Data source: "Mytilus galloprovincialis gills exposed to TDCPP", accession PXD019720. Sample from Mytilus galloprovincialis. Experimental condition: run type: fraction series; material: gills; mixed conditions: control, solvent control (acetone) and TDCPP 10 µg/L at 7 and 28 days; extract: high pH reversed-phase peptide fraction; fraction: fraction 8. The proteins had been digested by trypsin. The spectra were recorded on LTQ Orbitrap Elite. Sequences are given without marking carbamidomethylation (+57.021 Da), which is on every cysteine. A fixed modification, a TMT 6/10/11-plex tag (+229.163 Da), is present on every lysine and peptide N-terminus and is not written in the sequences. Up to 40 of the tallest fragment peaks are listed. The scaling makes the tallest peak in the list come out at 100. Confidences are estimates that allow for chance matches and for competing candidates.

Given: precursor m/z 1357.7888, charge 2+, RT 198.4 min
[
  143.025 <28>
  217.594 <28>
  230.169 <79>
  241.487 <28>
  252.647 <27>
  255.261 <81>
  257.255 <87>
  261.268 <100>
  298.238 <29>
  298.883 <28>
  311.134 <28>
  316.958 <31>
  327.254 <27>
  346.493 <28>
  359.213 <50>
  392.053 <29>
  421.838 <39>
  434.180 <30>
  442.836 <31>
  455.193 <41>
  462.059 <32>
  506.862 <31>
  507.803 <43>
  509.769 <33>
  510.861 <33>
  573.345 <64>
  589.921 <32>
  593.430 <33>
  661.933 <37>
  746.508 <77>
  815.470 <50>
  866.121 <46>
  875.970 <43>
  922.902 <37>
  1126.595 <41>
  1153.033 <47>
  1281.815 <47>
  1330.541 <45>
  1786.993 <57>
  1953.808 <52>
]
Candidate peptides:
* EITIELENTQIIVQDLTKR (high)
Molecular formula: C114[13C]8H210N28[15N]2O38
Theoretical neutral mass: 2713.5631 Da
Precursor mass error: -0.0 ppm
Matched intensity: 18%
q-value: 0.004
Neutral mass: 2713.563 Da
Residues whose order the peaks leave open: I2-T3, I4-E5, L6-D15, L16-R19
Peaks accounted for: 230.17 is tag ion; 359.21 is b(1); 573.35 is b(3); 746.51 is y(4); 815.47 is b(5)